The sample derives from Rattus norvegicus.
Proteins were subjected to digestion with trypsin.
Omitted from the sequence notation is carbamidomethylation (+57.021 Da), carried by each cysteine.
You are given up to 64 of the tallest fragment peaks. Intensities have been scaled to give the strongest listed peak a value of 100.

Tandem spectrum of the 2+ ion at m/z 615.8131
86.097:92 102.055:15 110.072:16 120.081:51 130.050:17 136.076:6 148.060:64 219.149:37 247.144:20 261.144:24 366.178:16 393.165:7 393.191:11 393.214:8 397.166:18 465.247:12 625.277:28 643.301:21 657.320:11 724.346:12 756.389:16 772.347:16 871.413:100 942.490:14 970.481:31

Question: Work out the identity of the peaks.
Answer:
- imm(L/I), 86.097
- imm(E), 102.055
- imm(H), 110.072
- imm(F), 120.081
- y1-H2O, 130.050
- y1, 148.060
- a2, 219.149
- b2, 247.144
- y2, 261.144
- int(HID), 366.178
- int(MQH), 397.166
- int(HIDV), 465.247
- b5, 643.301
- b6, 756.389
- b7, 871.413
- a8, 942.490
- b8, 970.481

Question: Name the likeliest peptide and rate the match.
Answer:
1. VFMQHIDVLE (99%)

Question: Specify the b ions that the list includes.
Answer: b2, b5, b6, b7 and b8.

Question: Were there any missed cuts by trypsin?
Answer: No.